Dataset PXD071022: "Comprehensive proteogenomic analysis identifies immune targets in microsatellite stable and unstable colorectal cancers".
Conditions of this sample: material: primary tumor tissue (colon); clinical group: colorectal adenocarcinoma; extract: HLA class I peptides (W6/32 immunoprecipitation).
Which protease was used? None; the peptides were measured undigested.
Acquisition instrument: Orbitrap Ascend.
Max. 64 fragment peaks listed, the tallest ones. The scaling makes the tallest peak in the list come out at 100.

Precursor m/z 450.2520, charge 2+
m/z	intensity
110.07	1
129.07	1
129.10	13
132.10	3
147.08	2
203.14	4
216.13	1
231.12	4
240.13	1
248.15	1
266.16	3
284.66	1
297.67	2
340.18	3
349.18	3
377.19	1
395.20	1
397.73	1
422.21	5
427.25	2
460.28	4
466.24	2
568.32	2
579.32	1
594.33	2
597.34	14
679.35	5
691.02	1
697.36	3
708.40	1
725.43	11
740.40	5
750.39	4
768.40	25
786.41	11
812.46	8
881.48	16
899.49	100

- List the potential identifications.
  SSKHKEAL (prob. 99%)

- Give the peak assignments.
  899.49 parent
768.40 b7
597.34 y5
725.43 y6
812.46 y7
679.35 b6-18
422.21 b4-18
740.40 a7
750.39 b7-18
460.28 y4
203.14 y2
349.18 b6^2
132.10 y1
340.18 b6-18^2
697.36 b6
147.08 a2
568.32 b5
466.24 int. HKEA
110.07 immonium H
708.40 y6-17
377.19 int. HKE-18
284.66 b5^2
395.20 int. HKE
579.32 y5-18
397.73 y7-18^2

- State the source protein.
  Transcription factor PU.1 (SPI1, P17947), residues 202 to 209.

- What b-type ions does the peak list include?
  b5, b6 and b7.

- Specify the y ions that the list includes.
  y1, y2, y4, y5, y6 and y7.